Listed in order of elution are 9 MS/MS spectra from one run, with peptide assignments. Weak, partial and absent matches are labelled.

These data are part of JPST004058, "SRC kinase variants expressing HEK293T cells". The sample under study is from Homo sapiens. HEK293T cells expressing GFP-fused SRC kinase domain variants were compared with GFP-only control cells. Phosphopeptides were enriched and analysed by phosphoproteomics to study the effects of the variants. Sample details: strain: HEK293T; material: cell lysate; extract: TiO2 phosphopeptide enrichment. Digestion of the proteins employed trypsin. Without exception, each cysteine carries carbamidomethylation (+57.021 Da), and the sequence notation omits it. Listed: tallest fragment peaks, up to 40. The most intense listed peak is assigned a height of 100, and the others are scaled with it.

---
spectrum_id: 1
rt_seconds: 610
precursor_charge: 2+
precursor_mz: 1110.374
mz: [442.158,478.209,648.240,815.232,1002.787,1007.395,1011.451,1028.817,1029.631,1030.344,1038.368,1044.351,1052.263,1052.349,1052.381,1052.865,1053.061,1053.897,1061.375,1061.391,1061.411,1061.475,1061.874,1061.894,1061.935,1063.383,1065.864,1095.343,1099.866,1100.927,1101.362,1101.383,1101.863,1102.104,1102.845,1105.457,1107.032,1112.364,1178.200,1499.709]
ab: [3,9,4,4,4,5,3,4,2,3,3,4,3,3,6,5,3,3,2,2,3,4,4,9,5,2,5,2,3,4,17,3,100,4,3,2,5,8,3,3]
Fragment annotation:
- y4, 478.209
- b17-NH3 2+, 1028.817
- precursor-H3PO4 2+, 1061.391
- precursor-H2O 2+, 1101.362
- precursor-NH3 2+, 1101.863
Leading candidate: QNGSNDSDRY[Phospho]S[Phospho]DNEEDSK, 10% / QNGS[Phospho]NDSDRYS[Phospho]DNEEDSK, 10% / QNGS[Phospho]NDSDRYSDNEEDS[Phospho]K, 10% / QNGSNDS[Phospho]DRY[Phospho]SDNEEDSK, 5%
Measured neutral mass: 2218.733 Da

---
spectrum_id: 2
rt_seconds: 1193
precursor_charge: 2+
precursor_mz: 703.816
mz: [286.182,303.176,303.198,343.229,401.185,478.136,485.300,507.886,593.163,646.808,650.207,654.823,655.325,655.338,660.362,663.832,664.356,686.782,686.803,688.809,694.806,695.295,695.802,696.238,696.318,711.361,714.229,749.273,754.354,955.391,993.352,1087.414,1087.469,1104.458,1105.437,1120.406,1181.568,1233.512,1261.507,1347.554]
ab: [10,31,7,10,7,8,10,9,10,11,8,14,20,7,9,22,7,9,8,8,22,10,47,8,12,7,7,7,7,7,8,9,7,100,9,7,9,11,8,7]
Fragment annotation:
- y2 +QR, 303.176
- b8, 1104.458
- y3-NH3, 401.185
- y8-NH3, 1120.406
- y9-NH3, 1233.512
- b8-NH3, 1087.414
- precursor-H3PO4 2+, 654.823
- precursor-H2O 2+, 694.806
- precursor-NH3 2+, 695.295
- int FSY[Phospho], 478.136
- int FSY[Phospho]D, 593.163
- precursor-H3PO4 2+ M+1, 655.325
Leading candidate: RLQNFSY[Phospho]DQR, 50% / RLQNFS[Phospho]YDQR, 10%
Measured neutral mass: 1405.617 Da

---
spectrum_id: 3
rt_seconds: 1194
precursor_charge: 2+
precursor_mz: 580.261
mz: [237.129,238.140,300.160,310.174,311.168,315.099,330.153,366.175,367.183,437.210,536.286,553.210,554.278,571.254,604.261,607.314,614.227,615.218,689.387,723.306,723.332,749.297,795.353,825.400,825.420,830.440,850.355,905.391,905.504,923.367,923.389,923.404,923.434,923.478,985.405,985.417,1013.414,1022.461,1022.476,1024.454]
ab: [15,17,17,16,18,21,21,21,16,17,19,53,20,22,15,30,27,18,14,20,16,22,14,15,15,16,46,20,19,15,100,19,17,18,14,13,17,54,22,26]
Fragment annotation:
- y2 +YK, 310.174
- y3 +Y[Phospho], 553.210
- y5 +VA, 723.306
- y7 +EA, 923.389
- y8 +V, 1022.461
- b3 +HVE, 366.175
- b4 +A, 437.210
- b5 +V, 536.286
- b6 +A, 607.314
- b7 +Y[Phospho], 850.355
- b8 +Y, 1013.414
- y7-H2O, 905.391
- a8, 985.417
- precursor-H2O 2+, 571.254
Leading candidate: HVEAVAY[Phospho]YK, 95%
Calculated mass: 1158.5111 Da
Bond coverage: 8 of 8
Measured neutral mass: 1158.507 Da

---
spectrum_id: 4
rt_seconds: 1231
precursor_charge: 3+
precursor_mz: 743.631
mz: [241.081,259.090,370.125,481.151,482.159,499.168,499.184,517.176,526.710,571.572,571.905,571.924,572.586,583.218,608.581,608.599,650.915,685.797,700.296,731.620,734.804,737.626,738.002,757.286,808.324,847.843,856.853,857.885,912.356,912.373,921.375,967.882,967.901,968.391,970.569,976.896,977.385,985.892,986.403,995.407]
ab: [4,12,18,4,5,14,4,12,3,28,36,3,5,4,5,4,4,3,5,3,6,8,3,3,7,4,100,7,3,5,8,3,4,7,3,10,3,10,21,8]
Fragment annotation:
- y5, 757.286
- y7 +TH, 995.407
- y13 2+, 808.324
- y14 2+ +P, 856.853
- y15 2+ +E, 921.375
- y16 2+ +E, 985.892
- b2 +EE, 259.090
- b4 +EE, 517.176
- y7-H2O, 977.385
- y14-H2O 2+, 847.843
- y15-H2O 2+, 912.373
- y16-H2O 2+, 976.896
- b2-H2O, 241.081
- b3-H2O, 370.125
- b4-H2O, 499.168
- precursor-H2O 3+, 737.626
Leading candidate: EEEEPMDTSSVTHTEHY[Phospho]K, 90%
Calculated mass: 2227.8617 Da
Bond coverage: 6 of 17
Measured neutral mass: 2227.871 Da

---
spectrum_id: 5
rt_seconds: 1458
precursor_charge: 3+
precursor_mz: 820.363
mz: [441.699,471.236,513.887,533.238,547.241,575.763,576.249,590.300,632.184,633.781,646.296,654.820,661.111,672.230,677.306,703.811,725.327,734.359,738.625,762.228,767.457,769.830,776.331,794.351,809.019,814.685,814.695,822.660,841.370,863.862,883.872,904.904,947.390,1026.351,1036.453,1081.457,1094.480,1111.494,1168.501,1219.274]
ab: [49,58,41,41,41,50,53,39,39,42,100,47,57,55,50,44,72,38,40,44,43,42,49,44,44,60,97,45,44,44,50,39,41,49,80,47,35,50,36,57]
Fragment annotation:
- y10, 1036.453
- y13 2+ +PSA, 646.296
- y15 2+ +TG, 725.327
- b11, 1111.494
- b12 +G, 1168.501
- b16 2+, 769.830
- b18 2+ +TS, 863.862
- b11-H2O 2+, 547.241
- b12-NH3 2+, 576.249
- b15-NH3 2+, 703.811
- b19-NH3 2+, 883.872
- precursor-NH3 3+, 814.685
Leading candidate: RASGLS[Phospho]TEGATGPSADTSGSELDGR, 40% / RAS[Phospho]GLSTEGATGPSADTSGSELDGR, 30% / RASGLST[Phospho]EGATGPSADTSGSELDGR, 20%
Measured neutral mass: 2458.067 Da

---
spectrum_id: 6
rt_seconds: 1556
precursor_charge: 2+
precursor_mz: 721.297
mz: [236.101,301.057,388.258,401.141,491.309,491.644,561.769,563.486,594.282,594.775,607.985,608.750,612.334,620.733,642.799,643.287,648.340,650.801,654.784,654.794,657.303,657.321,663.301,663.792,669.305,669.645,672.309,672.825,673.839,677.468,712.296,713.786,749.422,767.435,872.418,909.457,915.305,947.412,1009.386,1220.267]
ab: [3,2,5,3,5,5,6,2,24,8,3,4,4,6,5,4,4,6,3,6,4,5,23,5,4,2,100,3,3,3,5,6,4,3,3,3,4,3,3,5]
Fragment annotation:
- y4, 388.258
- y6 +ME, 648.340
- y8 +SH, 872.418
- y11 2+ +PSM, 594.282
- precursor-H3PO4 2+, 672.309
- precursor-H2O 2+, 712.296
Leading candidate: SS[Phospho]PSMSHMEALGK, 55% / S[Phospho]SPSMSHMEALGK, 35%
Measured neutral mass: 1440.579 Da

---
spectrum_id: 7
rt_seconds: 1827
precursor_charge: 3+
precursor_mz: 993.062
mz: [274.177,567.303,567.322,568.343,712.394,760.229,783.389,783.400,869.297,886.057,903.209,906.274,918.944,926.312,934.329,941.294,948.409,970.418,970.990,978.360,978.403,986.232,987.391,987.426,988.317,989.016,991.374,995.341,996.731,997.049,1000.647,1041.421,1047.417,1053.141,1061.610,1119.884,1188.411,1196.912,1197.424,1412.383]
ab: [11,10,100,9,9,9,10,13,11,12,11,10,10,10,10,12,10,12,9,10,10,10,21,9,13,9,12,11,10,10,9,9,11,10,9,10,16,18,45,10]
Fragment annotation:
- y5, 567.322
- y16 2+, 783.400
- b10, 1412.383
- precursor-NH3 3+, 987.391
Leading candidate: MCY[Phospho]QCESEDEPQADGSGLTTAPPTPR, 50% / MCYQCES[Phospho]EDEPQADGSGLTTAPPTPR, 10%
Measured neutral mass: 2976.164 Da

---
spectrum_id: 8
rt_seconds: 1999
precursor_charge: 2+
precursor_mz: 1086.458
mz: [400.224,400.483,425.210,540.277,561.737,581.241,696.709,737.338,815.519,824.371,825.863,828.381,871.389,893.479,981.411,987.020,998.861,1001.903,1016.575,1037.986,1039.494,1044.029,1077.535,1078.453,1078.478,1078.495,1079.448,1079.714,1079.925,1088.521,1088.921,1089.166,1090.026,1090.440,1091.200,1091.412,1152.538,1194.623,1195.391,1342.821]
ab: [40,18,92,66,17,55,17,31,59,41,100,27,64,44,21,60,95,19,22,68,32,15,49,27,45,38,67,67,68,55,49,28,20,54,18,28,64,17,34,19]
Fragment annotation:
- y3 +PQR, 400.224
- y4 +T[Phospho], 581.241
- y6 +GV, 737.338
- y7 +S, 824.371
- b6, 540.277
- b5-H2O, 425.210
Leading candidate: GGLNTPLHES[Phospho]DFSGVT[Phospho]PQR, 75% / GGLNT[Phospho]PLHESDFSGVT[Phospho]PQR, 5%
Measured neutral mass: 2170.901 Da

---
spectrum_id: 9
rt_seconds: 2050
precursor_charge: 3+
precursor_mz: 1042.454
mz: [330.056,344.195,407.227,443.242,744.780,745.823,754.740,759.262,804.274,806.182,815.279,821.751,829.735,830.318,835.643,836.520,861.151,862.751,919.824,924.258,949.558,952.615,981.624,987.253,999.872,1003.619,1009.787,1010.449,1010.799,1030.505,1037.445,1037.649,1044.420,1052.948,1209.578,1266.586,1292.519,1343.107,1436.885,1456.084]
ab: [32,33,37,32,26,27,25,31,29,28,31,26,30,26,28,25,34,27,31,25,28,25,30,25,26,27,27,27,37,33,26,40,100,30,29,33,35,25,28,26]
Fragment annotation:
- y11 2+, 744.780
- y17 2+, 999.872
- y23 2+, 1292.519
- y26 2+ +EVV, 1456.084
- b4, 443.242
- y12-H2O 2+, 804.274
- precursor-H3PO4 3+, 1009.787
Leading candidate: TLEVVSPSQSVTGSAGHTPYY[Phospho]QS[Phospho]PTDEK, 15% / TLEVVSPSQSVTGSAGHT[Phospho]PYYQS[Phospho]PTDEK, 10% / TLEVVSPSQSVTGSAGHTPY[Phospho]YQS[Phospho]PTDEK, 10% / TLEVVS[Phospho]PSQSVTGSAGHTPYYQS[Phospho]PTDEK, 5%
Measured neutral mass: 3124.340 Da